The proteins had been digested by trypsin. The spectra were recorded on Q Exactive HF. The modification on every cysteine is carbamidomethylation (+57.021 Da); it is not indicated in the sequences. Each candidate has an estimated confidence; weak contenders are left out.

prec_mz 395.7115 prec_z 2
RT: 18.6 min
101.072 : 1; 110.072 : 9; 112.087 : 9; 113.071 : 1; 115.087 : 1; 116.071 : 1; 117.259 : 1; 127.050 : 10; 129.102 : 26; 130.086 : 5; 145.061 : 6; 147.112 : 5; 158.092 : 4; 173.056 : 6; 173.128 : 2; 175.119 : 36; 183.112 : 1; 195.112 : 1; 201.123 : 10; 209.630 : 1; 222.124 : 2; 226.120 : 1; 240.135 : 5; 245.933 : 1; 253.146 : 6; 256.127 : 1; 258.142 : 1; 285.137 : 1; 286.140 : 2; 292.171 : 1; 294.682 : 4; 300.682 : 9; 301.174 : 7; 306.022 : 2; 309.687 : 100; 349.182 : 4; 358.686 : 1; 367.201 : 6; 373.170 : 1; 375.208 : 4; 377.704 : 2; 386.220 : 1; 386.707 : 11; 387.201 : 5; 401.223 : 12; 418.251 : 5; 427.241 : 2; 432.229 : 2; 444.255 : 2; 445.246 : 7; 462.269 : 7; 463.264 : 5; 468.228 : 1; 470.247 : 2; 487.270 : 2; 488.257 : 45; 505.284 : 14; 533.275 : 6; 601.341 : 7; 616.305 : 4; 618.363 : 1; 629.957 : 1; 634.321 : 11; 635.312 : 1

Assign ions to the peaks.
309.69	y5²⁺
488.26	y4-NH3
175.12	y1
505.28	y4
401.22	y3-NH3
386.71	parent-H2O²⁺
201.12	int IS
300.68	y5-H2O²⁺
112.09	imm. R-NH3
601.34	y5-NH3
301.17	y5-NH3²⁺
367.20	y6²⁺
173.06	b2
145.06	a2
253.15	y4²⁺
418.25	y3
387.20	parent-NH3²⁺
616.31	b6
158.09	y1-NH3
286.14	b3
173.13	int IS-CO
487.27	y4-H2O
444.26	int ISSR
358.69	y6-NH3²⁺
258.14	a3
183.11	int IS-H2O
618.36	y5
373.17	b4

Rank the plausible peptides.
1) GDISSRR (confidence 0.99)

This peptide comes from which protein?
Spectrin alpha chain, non-erythrocytic 1 (SPTAN1, Q13813), residues 1520 to 1526 (shared; other genes: 1).

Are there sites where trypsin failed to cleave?
Yes; the enzyme missed 1, after R6.